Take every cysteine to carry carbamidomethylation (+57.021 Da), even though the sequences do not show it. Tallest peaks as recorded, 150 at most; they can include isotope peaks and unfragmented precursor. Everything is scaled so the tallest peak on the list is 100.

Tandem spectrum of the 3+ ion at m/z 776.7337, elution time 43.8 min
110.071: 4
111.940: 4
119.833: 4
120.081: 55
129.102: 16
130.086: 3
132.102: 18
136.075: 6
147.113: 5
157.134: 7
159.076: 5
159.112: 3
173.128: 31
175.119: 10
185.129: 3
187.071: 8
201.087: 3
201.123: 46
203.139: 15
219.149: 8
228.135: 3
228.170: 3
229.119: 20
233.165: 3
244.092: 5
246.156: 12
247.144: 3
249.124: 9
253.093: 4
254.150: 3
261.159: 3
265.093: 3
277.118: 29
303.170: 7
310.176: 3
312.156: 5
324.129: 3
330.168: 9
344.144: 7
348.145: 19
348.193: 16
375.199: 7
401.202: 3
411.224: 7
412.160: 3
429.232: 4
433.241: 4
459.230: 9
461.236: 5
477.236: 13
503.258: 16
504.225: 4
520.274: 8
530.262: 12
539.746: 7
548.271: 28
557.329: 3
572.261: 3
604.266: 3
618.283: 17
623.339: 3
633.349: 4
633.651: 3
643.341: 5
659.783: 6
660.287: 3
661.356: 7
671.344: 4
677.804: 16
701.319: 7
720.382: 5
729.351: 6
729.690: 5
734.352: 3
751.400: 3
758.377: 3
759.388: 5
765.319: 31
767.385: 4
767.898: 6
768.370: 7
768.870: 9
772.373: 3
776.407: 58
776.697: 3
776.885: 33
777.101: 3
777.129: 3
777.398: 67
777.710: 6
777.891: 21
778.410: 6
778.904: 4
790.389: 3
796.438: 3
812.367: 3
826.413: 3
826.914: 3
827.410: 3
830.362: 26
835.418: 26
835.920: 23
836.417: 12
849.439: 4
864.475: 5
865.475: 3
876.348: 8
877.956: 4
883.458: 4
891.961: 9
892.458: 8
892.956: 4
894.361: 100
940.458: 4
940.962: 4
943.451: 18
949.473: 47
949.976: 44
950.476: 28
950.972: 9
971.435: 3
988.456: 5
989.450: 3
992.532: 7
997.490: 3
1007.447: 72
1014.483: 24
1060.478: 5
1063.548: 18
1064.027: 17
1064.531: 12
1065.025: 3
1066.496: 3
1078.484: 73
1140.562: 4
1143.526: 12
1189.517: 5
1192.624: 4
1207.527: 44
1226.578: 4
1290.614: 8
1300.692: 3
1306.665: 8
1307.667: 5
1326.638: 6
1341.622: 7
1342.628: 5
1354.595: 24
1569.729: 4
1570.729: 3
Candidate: VETVKPAATGKEEVDDIDIDAI (prob. 0.90)
Modifications: none; Formula: C100H166N24O39; Calculated mass: 2327.1744 Da; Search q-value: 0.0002
Fragment ions:
132.10,y1+
203.14,y2+
229.12,b2+
330.17,b3+
429.23,b4+
557.33,b5+
835.42,b16++
891.96,b17++
949.47,b18++
185.13,y2-H2O+
312.16,b3-H2O+
411.22,b4-H2O+
826.41,b16-H2O++
201.12,a2+
826.91,b16-H2O++ iso1
827.41,b16-H2O++ iso2
835.92,b16++ iso1
836.42,b16++ iso2
892.46,b17++ iso1
892.96,b17++ iso2
949.98,b18++ iso1
950.48,b18++ iso2
950.97,b18++ iso3
Probably co-isolated: FVNEAQLQAELYK/2 at m/z 776.91, with y1+ 147.11, b2+ 247.14, y2+ 310.18, y5+ 623.34, y6+ 751.40, y10+ 1192.62, y11+ 1306.67

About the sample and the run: Taxon: Scophthalmus maximus. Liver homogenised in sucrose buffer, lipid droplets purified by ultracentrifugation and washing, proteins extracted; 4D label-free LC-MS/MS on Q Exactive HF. Experimental condition: material: liver lipid droplets; time: 48 hours post-injection; treatment: PBS injection (control). The peptides come from proteins digested with trypsin. Instrument = Q Exactive HF; fragmentation = HCD.